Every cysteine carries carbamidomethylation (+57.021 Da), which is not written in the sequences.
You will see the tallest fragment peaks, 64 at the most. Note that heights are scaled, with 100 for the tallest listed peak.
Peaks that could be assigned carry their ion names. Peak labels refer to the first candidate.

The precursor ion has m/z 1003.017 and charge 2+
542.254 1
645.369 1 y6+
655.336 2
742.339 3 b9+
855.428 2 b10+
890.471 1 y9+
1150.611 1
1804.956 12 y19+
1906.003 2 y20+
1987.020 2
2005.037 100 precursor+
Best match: [+42.0106]-GTPGTSAGALFLSSASAPSRK (strong)
Chemical formula: C86H141N25O30; Calculated monoisotopic mass: 2004.0276 Da; Explained intensity: 95%; Backbone bonds with an ion: 6 of 20; Source protein: Splicing factor ESS-2 homolog (Ess2, O70279); Protein positions: 2-22; Protein's organism: Mus musculus; Neutral mass: 2004.019 Da

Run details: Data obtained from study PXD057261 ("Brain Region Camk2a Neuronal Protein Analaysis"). The sample derives from Mus musculus. Recorded for this sample: extract: BONCAT-labelled protein enrichment (DBCO beads). The proteins underwent trypsin digestion. Spectra from timsTOF Pro.